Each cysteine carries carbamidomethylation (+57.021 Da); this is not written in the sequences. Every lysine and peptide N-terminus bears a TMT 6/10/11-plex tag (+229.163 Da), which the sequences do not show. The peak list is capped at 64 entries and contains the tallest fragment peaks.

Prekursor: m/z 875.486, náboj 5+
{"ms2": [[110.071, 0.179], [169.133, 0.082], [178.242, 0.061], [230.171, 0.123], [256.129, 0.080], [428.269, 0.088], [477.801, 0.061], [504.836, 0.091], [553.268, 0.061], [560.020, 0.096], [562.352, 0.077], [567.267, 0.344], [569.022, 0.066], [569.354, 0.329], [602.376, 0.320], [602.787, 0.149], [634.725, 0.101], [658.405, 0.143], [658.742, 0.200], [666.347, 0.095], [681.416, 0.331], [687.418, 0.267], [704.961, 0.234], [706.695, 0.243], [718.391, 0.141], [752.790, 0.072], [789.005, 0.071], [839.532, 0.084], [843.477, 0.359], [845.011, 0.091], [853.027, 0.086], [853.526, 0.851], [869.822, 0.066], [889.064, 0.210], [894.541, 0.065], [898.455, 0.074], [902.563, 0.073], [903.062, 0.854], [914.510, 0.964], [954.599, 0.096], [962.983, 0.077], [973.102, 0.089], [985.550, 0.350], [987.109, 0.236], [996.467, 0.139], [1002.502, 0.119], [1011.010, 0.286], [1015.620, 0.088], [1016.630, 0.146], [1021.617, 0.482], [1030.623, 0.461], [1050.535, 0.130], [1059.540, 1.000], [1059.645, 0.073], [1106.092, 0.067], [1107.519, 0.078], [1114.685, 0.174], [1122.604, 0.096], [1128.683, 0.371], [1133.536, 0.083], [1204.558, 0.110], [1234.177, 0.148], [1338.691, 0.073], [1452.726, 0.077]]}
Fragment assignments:
718.391 y6
914.510 y8 +PV
985.550 y9 +A
1122.604 y10 +H
1338.691 y12 +SE
1452.726 y13 +N
898.455 y16^2 +TLE
1011.010 y18^2 +PQ
1059.540 y19^2 +P
706.695 y19^3
428.269 b5^2
954.599 b6 +V
477.801 b6^2
704.961 b8^2 +PK
789.005 b10^2 +PA
853.526 b11^2 +E
569.354 b11^3
903.062 b12^2 +V
602.376 b12^3
634.725 b13^3 +P
987.109 b14^2 +A
658.405 b14^3
1030.623 b15^2 +S
687.418 b15^3
1128.683 b17^2 +PV
752.790 b17^3
1002.502 y18-NH3^2
1050.535 y19-H2O^2
845.011 b11-NH3^2
894.541 b12-NH3^2
1021.617 b15-H2O^2
256.129 internal PAS
666.347 internal PPQTLE
110.071 imm H
230.171 tag ion
658.742 b14^3 isotope
Best candidate: RVEIQVPKPAEVPASPVPPQTLENSEHAPVSQLQSR
Est. probability: 99%
Mods: only the fixed ones | Formula: C187[13C]8H320N52[15N]2O59 | Calculated monoisotopic mass: 4372.3909 Da | Intensity explained: 73% | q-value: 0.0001 | Source protein: Septin-type G domain-containing protein (SEPTIN9, A0ABI8A1R4) | Position in protein: 255-290 | Measured neutral mass: 4372.394 Da

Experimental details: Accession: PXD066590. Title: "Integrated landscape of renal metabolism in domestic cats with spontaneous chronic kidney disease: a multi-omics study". The analysed material came from Felis catus. Experimental condition: material: kidney medulla. Protein digestion was performed with trypsin. The instrument in this experiment was Orbitrap Fusion Lumos.